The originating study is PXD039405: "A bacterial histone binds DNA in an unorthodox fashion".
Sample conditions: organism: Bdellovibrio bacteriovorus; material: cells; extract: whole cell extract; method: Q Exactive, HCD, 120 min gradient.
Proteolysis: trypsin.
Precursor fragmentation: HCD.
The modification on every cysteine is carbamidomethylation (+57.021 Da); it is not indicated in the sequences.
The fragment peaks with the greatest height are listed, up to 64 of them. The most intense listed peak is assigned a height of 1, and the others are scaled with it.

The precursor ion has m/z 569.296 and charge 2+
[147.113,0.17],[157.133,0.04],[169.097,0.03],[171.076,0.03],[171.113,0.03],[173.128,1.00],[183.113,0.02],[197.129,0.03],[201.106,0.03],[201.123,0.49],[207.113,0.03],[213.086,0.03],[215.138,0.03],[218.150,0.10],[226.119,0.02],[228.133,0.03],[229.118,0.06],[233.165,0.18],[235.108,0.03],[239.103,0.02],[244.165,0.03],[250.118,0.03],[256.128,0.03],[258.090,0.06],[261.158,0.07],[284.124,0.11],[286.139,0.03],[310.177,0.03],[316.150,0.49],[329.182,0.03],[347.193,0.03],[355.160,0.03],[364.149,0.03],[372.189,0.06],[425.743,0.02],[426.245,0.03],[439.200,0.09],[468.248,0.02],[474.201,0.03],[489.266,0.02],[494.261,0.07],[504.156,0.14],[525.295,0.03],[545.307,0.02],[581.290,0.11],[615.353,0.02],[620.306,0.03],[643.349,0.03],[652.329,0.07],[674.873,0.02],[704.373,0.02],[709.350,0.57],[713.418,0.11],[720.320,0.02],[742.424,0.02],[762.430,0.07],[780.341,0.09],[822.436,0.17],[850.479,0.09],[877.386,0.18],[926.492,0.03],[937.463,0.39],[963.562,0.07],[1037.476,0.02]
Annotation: 147.11 -> y1 +K, 218.15 -> y2 +A, 347.19 -> y3 +E, 494.26 -> y4 +F, 581.29 -> y5 +S, 652.33 -> y6 +A, 709.35 -> y7 +G, 822.44 -> y8 +L, 937.46 -> y9 +D, 201.12 -> b2 +SL, 316.15 -> b3 +D, 329.18 -> y3-H2O, 183.11 -> b2-H2O, 468.25 -> b5-H2O, 173.13 -> a2, 171.11 -> internal LG, 207.11 -> internal SF-CO, 229.12 -> internal LD, 235.11 -> internal SF, 286.14 -> internal DLG, 364.15 -> internal SFE
Best candidate: SLDLGASFEAK 99%
Monoisotopic mass: 1136.5714 Da | Backbone bonds with an ion: 9 of 10 | Protein match: Formyl transferase N-terminal domain-containing protein (B9G79_03630, A0A1Z3N5N2) | Protein's organism: Bdellovibrio bacteriovorus | Stretches of unproven order: S1-L2